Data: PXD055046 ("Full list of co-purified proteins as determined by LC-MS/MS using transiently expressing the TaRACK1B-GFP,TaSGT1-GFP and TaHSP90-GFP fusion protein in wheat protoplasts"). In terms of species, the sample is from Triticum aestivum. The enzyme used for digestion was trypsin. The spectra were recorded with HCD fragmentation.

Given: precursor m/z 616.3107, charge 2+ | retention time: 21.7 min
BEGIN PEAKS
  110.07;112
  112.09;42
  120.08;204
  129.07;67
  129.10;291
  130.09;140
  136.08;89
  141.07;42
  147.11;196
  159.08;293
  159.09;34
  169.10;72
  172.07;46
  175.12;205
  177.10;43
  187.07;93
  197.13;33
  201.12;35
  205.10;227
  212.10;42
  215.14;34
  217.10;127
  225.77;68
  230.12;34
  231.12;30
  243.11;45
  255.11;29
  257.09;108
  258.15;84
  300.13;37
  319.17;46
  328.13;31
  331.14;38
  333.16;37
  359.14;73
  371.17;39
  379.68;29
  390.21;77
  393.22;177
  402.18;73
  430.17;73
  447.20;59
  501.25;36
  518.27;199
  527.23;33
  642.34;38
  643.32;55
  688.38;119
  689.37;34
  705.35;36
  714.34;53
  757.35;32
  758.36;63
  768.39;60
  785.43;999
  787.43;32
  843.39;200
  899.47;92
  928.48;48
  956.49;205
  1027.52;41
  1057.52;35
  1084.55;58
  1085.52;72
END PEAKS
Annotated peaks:
R-NH3 immonium	112.09
F immonium	120.08
GA internal	129.07
AS-H2O internal	141.07
AS internal	159.08
PA internal	169.10
GN internal	172.07
y1	175.12
a2	177.10
b2	205.10
NP internal	212.10
AGN internal	243.11
GAGN internal	300.13
y3	319.17
b4	333.16
y4	390.21
y8++	393.22
b5-NH3	430.17
b5	447.20
y5-NH3	501.25
y5	518.27
b6-NH3	527.23
y7	688.38
y8-NH3	768.39
y8	785.43
y9	899.47
y10	956.49
y11	1027.52
b12	1057.52
y12	1084.55
Suggested sequence: FGAGNPAVQASGR
Match probability: 99%
Modifications: none
Formula: C52H82N18O17
Calculated mass: 1230.6105 Da
Mass error: -3.0 ppm
Intensity explained: 60%
Measured neutral mass: 1230.607 Da
Residues whose order the peaks leave open: A7-V8, S11-G12